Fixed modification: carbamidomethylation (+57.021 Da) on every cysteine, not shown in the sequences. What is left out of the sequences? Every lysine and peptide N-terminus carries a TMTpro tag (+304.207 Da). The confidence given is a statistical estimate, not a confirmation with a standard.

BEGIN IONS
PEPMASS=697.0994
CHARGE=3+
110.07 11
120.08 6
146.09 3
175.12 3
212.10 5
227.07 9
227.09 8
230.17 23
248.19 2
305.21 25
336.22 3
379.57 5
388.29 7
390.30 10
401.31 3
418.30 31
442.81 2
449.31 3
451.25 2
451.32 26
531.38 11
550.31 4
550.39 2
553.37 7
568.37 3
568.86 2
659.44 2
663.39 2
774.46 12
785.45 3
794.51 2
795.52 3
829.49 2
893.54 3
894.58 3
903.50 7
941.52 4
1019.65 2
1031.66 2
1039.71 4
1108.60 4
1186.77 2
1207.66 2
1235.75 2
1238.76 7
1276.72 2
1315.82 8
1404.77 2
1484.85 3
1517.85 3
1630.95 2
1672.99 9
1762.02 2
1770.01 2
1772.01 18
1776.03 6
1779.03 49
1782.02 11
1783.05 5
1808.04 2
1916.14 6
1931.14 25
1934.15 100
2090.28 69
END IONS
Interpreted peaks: 451.32 y1, 1039.71 y4, 1186.77 y5, 1315.82 y6, 418.30 b1, 531.38 b2, 659.44 b3, 774.46 b4, 903.50 b5, 390.30 a1, 120.08 immonium F, 305.21 tag ion
Ranking:
1. ILQDEFGVKK | 0.98
Modifications: only the fixed ones; Elemental formula: C78[13C]21H164N16[15N]6O25; Explained intensity: 24%; Residues the ladder does not order: G7-K9

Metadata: The enzyme used for digestion was trypsin. Data acquired on Orbitrap Exploris 480. Multiply charged fragments may be listed at their singly charged m/z, since the data were charge-deconvoluted.